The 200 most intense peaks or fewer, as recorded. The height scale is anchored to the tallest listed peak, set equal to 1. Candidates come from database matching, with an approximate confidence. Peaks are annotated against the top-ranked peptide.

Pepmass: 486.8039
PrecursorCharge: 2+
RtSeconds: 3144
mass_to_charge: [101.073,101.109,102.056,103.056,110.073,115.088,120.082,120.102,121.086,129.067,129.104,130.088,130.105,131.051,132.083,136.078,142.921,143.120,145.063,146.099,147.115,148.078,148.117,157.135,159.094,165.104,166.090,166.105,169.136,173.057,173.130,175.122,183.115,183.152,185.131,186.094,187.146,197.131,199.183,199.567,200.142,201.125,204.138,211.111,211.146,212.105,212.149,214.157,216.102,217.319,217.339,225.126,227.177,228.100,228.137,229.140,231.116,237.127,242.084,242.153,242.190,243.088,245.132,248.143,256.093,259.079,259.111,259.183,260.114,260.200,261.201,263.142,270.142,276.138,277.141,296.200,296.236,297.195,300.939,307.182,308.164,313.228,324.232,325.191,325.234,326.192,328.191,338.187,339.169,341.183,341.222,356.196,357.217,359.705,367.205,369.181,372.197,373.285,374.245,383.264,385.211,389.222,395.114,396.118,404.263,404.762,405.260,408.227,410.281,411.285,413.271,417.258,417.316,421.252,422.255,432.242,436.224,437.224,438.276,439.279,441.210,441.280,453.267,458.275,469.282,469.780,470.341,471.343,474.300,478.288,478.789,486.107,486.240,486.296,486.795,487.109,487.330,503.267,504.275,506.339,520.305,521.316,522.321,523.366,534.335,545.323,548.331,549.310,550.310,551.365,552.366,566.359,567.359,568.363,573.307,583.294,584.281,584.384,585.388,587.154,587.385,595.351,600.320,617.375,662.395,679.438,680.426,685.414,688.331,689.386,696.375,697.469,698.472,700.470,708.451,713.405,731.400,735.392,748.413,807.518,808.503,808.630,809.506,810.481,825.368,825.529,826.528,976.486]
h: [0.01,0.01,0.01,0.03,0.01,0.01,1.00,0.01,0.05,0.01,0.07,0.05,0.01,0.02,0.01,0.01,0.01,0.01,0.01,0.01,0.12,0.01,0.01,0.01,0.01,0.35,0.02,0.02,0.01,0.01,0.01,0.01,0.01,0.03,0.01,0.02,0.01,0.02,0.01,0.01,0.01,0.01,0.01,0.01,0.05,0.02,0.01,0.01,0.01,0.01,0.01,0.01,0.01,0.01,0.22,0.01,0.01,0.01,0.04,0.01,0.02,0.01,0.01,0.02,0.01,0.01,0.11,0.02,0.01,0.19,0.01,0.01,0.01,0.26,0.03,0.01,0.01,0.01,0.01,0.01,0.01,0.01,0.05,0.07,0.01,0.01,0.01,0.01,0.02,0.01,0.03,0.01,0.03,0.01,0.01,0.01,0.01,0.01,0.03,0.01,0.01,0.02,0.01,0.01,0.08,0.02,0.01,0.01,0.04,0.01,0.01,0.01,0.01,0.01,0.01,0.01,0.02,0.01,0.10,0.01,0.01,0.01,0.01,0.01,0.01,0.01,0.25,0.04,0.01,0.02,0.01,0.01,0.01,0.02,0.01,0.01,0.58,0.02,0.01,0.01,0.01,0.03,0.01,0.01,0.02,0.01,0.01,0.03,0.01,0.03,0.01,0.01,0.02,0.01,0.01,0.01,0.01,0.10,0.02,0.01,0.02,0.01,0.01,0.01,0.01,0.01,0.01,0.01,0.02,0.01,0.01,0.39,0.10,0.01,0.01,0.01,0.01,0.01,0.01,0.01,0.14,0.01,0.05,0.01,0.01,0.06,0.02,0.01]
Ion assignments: 147.115: y1 | 260.200: y2 | 373.285: y3 | 470.341: y4 | 584.384: y5 | 697.469: y6 | 825.529: y7 | 413.271: y7^2 | 276.138: b2 | 389.222: b3 | 503.267: b4 | 600.320: b5 | 713.405: b6 | 129.104: y1-H2O | 130.088: y1-NH3 | 242.190: y2-H2O | 567.359: y5-NH3 | 808.503: y7-NH3 | 259.111: b2-NH3 | 372.197: b3-NH3 | 583.294: b5-NH3 | 696.375: b6-NH3 | 248.143: a2 | 685.414: a6 | 478.288: p-NH3^2 | 183.152: int. PL-CO | 199.183: int. LI-CO | 200.142: int. LN-CO | 211.146: int. PL | 212.105: int. NP | 214.157: int. QL-CO | 227.177: int. LI | 228.137: int. LN | 242.153: int. QL | 324.232: int. PLI | 325.191: int. LNP | 356.196: int. QLN | 438.276: int. LNPL | 101.073: Imm-Q | 101.109: Imm-K | 120.082: Imm-F | 121.086: Imm-F isotope | 130.105: y1-H2O isotope | 148.117: y1 isotope | 212.149: int. PL isotope | 229.140: int. LN isotope | 260.114: b2-NH3 isotope | 261.201: y2 isotope | 277.141: b2 isotope | 325.234: int. PLI isotope | 326.192: int. LNP isotope | 439.279: int. LNPL isotope | 471.343: y4 isotope | 478.789: p-NH3^2 isotope | 504.275: b4 isotope | 568.363: y5-NH3 isotope | 585.388: y5 isotope | 698.472: y6 isotope | 809.506: y7-NH3 isotope | 826.528: y7 isotope
Best candidate: FQLNPLIK - confident, 99%
PTMs: none | Molecular formula: C47H77N11O11 | Share of listed intensity explained: 64% | Bond coverage: 7 of 7 | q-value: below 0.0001 | Order not fixed by the main ion series: none

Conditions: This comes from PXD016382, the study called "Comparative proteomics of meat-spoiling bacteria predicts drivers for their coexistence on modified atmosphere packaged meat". The protease here was trypsin. Setup: Q Exactive HF-X, HCD.